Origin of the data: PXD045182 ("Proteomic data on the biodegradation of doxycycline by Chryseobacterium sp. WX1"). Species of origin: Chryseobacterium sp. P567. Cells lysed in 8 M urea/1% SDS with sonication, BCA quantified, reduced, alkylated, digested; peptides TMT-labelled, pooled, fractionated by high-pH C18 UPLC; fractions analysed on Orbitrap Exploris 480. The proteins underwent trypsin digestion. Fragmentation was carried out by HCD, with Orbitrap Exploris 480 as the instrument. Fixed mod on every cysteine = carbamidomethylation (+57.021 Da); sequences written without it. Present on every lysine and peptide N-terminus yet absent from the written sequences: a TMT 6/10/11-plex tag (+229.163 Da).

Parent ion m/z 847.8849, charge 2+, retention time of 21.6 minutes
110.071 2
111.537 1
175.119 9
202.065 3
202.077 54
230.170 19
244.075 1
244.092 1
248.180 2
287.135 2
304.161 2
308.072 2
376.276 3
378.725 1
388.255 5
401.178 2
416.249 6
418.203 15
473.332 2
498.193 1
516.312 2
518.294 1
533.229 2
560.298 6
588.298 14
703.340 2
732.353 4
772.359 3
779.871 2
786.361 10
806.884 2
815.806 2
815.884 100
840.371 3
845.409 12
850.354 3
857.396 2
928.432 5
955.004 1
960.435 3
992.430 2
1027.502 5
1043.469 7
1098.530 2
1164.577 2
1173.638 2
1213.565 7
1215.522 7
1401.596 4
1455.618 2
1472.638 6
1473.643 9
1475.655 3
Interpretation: WGDM(+15.99)DAAVADNER - 0.99
Mods: oxidation on M4 | Mass error: -1.0 ppm | Bond coverage: 9 of 12 | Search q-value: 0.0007 | Protein match: Gliding motility lipoprotein GldK (gldK, A0A411DPX8) | Residues: 219-231 | Residues the ladder does not order: G2-D3, V8-A9
Explained peaks:
175.119,y_1+
230.170,intact tag
287.135,y_2-NH3+
304.161,y_2+
388.255,a_1+
401.178,y_3-NH3+
416.249,b_1+
418.203,y_3+
533.229,y_4+
560.298,a_3+
588.298,b_3+
703.340,y_6+
786.361,b_5-CH4SO+
815.884,prec-CH4SO++
845.409,y_8+
850.354,b_5+
857.396,b_6-CH4SO+
928.432,b_7-CH4SO+
960.435,y_9+
992.430,b_7+
1027.502,b_8-CH4SO+
1043.469,y_10-CH4SO+
1213.565,b_10-CH4SO+
1215.522,y_12-CH4SO+